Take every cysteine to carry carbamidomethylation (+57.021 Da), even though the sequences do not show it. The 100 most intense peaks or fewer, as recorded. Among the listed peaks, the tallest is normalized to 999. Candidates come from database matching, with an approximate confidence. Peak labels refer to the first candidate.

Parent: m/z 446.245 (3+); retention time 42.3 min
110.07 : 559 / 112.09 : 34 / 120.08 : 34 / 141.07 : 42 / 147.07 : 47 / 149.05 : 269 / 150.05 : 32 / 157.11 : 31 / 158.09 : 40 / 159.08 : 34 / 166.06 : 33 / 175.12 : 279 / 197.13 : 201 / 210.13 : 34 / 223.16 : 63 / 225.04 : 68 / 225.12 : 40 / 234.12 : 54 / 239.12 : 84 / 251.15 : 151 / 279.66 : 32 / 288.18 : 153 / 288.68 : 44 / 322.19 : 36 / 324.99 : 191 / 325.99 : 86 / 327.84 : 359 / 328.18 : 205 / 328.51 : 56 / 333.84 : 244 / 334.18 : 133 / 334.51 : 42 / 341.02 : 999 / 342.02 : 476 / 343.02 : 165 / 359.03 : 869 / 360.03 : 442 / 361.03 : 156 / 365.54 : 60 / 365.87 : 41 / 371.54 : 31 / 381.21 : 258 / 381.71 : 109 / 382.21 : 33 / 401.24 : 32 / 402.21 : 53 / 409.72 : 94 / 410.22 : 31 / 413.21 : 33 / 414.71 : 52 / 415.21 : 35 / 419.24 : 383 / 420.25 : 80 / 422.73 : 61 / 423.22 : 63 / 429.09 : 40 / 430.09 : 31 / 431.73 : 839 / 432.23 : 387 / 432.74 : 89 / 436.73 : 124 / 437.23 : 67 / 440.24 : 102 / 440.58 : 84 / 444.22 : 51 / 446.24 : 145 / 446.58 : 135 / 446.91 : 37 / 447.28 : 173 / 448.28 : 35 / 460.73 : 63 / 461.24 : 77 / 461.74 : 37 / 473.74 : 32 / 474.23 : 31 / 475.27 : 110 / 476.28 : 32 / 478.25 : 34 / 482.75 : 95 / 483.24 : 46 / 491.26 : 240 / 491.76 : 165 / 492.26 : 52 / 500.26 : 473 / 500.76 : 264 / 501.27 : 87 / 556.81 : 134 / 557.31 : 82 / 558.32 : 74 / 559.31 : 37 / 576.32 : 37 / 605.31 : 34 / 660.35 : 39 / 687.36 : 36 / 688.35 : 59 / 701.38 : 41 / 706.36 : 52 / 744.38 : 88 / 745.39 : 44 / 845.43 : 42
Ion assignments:
y1: 175.12
y2: 322.19
y3: 419.24
y3^2: 210.13
y4^2: 288.18
y6^2: 381.21
y7^2: 431.73
y8^2: 500.26
y8^3: 333.84
y9^2: 556.81
y9^3: 371.54
b2: 225.12
b4: 475.27
b5: 576.32
y1-H2O: 157.11
y1-NH3: 158.09
y3-NH3: 402.21
y4-NH3: 558.32
y4-NH3^2: 279.66
y5-NH3: 687.36
y7-NH3: 845.43
y7-H2O^2: 422.73
y7-NH3^2: 423.22
y8-H2O^2: 491.26
a2: 197.13
a4: 447.28
precursor-H2O^3: 440.24
precursor^3: 446.24
int(TG-H2O): 141.07
int(TG): 159.08
int(LH-CO): 223.16
int(HT): 239.12
int(LH): 251.15
int(TGER): 444.22
imm(H): 110.07
imm(R-NH3): 112.09
imm(F): 120.08
y4^2 13C: 288.68
y8^3 13C: 334.18
y8^3 13C2: 334.51
y6^2 13C: 381.71
y6^2 13C2: 382.21
y3 13C: 420.25
y7^2 13C: 432.23
y7^2 13C2: 432.74
precursor-H2O^3 13C: 440.58
precursor^3 13C: 446.58
precursor^3 13C2: 446.91
a4 13C: 448.28
b4 13C: 476.28
y8-H2O^2 13C: 491.76
y8-H2O^2 13C2: 492.26
y8^2 13C: 500.76
y8^2 13C2: 501.27
y9^2 13C: 557.31
Proposed peptide: [-17.0265]-QLLHTGERPFR, probability 99%
Modifications: cyclisation to pyroglutamate on the N-terminus | Monoisotopic mass: 1335.7048 Da | Intensity explained: 55% | Measured neutral mass: 1335.713 Da

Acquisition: Species sampled: Homo sapiens. Fragmentation type: HCD.